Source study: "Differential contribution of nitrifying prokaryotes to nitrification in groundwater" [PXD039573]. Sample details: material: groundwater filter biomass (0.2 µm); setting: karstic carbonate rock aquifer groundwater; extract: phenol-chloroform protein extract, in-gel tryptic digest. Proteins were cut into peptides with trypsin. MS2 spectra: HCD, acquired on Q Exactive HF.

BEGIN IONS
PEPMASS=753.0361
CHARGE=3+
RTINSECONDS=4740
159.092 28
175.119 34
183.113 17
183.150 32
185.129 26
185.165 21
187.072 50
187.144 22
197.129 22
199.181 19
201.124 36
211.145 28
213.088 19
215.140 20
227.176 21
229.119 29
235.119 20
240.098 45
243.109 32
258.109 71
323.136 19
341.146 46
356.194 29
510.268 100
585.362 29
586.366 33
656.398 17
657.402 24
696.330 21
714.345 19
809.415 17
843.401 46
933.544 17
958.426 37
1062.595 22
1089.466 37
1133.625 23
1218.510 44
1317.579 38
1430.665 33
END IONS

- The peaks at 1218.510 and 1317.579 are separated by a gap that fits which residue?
  The residue mass of valine (V) is 99.068, which matches the gap of 99.069.

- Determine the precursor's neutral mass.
  2256.086 Da, found by subtracting 1.00728 from the m/z and multiplying the difference by 3.

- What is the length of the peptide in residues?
  19 residues long.

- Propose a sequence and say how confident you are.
  EQTLNQILVEMDGFEPHEK [confident, 99%]

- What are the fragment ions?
  internal TL-CO: 187.144
internal TL-H2O: 197.129
internal IL-CO: 199.181
internal VE-CO: 201.124
internal TL: 215.140
internal IL: 227.176
internal VE: 229.119
internal PH: 235.119
b2-H2O: 240.098
internal NQ: 243.109
b2: 258.109
b3-H2O: 341.146
internal LNQ: 356.194
y4: 510.268
b6-H2O: 696.330
b6: 714.345
b7-H2O: 809.415
y7: 843.401
y8: 958.426
y9: 1089.466
y10: 1218.510
y11: 1317.579
y12: 1430.665

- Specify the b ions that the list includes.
  b2 and b6.

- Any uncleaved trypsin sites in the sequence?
  Zero missed sites.